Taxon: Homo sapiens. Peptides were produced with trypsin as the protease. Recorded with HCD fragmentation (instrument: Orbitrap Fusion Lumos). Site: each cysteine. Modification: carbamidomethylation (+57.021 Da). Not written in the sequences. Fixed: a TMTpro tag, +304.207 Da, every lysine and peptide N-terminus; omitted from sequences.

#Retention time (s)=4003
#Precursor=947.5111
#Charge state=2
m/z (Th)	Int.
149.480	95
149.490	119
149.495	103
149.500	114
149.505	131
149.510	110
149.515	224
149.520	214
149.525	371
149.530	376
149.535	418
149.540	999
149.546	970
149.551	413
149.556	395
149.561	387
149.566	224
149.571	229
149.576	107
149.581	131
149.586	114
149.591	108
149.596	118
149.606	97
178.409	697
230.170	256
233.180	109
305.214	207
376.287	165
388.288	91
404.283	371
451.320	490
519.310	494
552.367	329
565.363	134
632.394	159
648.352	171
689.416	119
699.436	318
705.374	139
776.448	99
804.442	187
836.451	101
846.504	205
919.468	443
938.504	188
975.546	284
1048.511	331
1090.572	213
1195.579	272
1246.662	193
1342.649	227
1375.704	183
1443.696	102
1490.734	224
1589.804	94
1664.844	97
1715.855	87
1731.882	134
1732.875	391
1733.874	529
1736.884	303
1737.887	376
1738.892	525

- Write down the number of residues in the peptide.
  The peptide has 11 residues.

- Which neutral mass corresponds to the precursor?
  1893.008 Da, obtained as 2 × (m/z − 1.00728).

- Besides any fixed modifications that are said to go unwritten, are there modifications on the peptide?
  Modifications to report: none.

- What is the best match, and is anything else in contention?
  VDEGVDEFFTK
Reliability: 0.99
Also possible: nothing close

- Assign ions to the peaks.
  m/z 519.310: b2
m/z 451.320: y1
m/z 919.468: b6
m/z 404.283: b1
m/z 1048.511: b7
m/z 552.367: y2
m/z 699.436: y3
m/z 975.546: y5
m/z 1195.579: b8
m/z 1342.649: b9
m/z 1490.734: y10
m/z 1090.572: y6
m/z 305.214: tag ion
m/z 846.504: y4
m/z 1246.662: y8
m/z 938.504: precursor-H2O²⁺
m/z 804.442: b5
m/z 1375.704: y9
m/z 648.352: b3
m/z 376.287: a1
m/z 705.374: b4
m/z 1443.696: b10
m/z 776.448: a5

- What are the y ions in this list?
  y1, y2, y3, y4, y5, y6, y8, y9 and y10.

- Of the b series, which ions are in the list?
  b1, b2, b3, b4, b5, b6, b7, b8, b9 and b10.

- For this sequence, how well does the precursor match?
  That is an error of +3.1 ppm, since the calculated m/z is 947.5081.